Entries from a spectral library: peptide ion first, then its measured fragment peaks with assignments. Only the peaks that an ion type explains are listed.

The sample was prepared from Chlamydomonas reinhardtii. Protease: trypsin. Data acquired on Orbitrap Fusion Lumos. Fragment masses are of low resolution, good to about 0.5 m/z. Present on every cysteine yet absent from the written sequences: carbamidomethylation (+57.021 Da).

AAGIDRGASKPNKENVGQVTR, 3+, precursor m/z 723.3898
175.2 42 y1
200.1 15 b3
560.3 80 y5
584.3 20 b6
621.3 20 y11(2+)
633.9 19 b13(2+)
659.3 42 y6
660.3 17 y6 13C
685.3 16 y12(2+)
712.4 29 b8
729.2 17 y13(2+)
756.4 17 y7-17
773.4 96 y7
774.5 30 y7 13C
782.4 20 b9-17
799.5 23 b9
902.5 100 y8
903.4 41 y8 13C
927.6 95 b10
928.4 41 b10 13C
1013.7 14 y19(2+)
1030.6 36 y9
1031.6 25 y9 13C
1144.6 26 y10
1241.7 19 y11
1242.8 17 y11 13C
Confidence: 99%

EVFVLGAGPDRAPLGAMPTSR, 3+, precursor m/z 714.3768
175.2 7 y1
201.1 32 a2
211.1 7 b2-18
229.2 35 b2
358.2 15 b3-18
376.3 34 b3
377.2 9 b3 13C
443.2 12 y4-17
457.2 9 y13(3+) or b4-18
460.3 13 y4
475.3 6 b4
578.8 28 y11(2+)
591.3 6 y5
685.0 7 y13(2+)
719.4 13 y7
720.4 5 y7 13C
748.9 18 y15(2+)
768.4 4 y16-18(2+)
777.4 100 y16(2+)
834.0 79 y17(2+)
883.6 19 y18(2+)
929.6 27 y9
930.6 12 y9 13C
957.1 23 y19(2+)
1000.6 11 y10
1001.6 7 y10 13C
Confidence: 98%

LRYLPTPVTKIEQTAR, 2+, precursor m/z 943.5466
175.2 37 y1
253.2 100 b2-17
270.3 31 b2
416.3 69 b3-17
417.2 19 b3-17 13C
433.3 18 b3
475.3 31 y4
476.3 8 y4 13C
518.5 26 a4
529.3 9 b4-17
546.4 19 b4
571.9 18 y10(2+)
604.3 8 y5
671.0 13 y12(2+)
700.5 9 y6-17
716.4 8 a6
717.5 15 y6
744.5 24 b6
845.5 10 y7
912.6 17 a8
934.6 11 p-18(2+)
940.6 18 b8
946.6 27 y8
947.6 9 y8 13C
1013.7 10 a9
1041.7 14 b9
1142.8 43 y10
1143.7 26 y10 13C
1169.8 11 b10
1170.8 10 b10 13C
1243.8 10 y11
1323.8 11 y12-17
1340.9 87 y12
1341.9 73 y12 13C
1383.9 9 a12
1411.9 18 b12
1412.9 8 b12 13C
1453.9 16 y13
1454.9 16 y13 13C
1617.0 25 y14
1618.0 28 y14 13C
1684.1 13 a15
Confidence: 99%

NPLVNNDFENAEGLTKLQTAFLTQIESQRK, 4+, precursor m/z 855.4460
184.1 20 a2
195.1 29 b2-17
212.1 55 b2
297.1 14 a3
307.2 22 b3-18
308.2 48 b3-17
325.2 100 b3
407.3 13 b4-17
424.3 21 b4
495.3 25 y8(2+)
518.3 49 y4
519.3 17 y4 13C
647.4 82 y5
648.3 29 y5 13C
742.5 13 y6-18
743.5 15 y6-17
760.5 88 y6
761.5 33 y6 13C
767.3 27 b7
871.6 18 y7-17
888.6 62 y7
889.6 29 y7 13C
914.4 16 b8
946.5 18 y16(2+)
989.6 93 y8
990.5 49 y8 13C
1031.6 19 y18(2+)
1096.2 15 y19(2+)
1102.7 52 y9
1103.7 28 y9 13C
1249.8 44 y10
1250.8 23 y10 13C
1320.7 25 y11
1321.9 18 y11 13C
1421.8 33 y12
1422.9 23 y12 13C
1550.0 19 y13 or b28-18(2+)
1663.0 14 y14
1663.9 14 y14 13C
Confidence: 99%

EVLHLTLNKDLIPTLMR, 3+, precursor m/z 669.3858
175.1 7 y1
201.2 12 a2
211.1 3 b2-18
229.2 8 b2
309.2 6 y5(2+)
419.2 3 y3
479.3 8 b4
502.3 3 y4-18
520.4 6 y4
573.3 14 b10-18(2+)
582.3 13 b10(2+)
592.4 10 b5
600.3 7 y5-17
617.4 100 y5
618.4 38 y5 13C
639.0 3 b11(2+)
657.4 3 y11(2+)
675.5 8 b6-18
693.4 10 b6
730.4 11 y6
731.4 3 y6 13C
788.5 9 b7-18
843.6 14 y7
844.6 8 y7 13C
920.5 4 b8
958.5 15 y8
959.6 6 y8 13C
1086.8 3 y9
Confidence: 99%

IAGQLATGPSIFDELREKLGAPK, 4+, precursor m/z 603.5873
157.1 12 a2
185.2 41 b2
214.2 16 a3
226.2 30 y2-18
242.1 13 b3
244.2 100 y2
370.2 41 b4
483.3 16 b5
567.4 23 y15(3+)
628.4 15 y11(2+)
701.9 28 y12(2+)
758.5 16 y13(2+)
802.0 42 y14(2+)
850.5 39 y15(2+)
879.1 25 y16(2+)
929.7 21 y17(2+)
965.2 12 y18(2+)
1021.6 15 y19(2+)
1255.9 12 y11
1402.9 16 y12
1515.8 16 y13
Confidence: 99%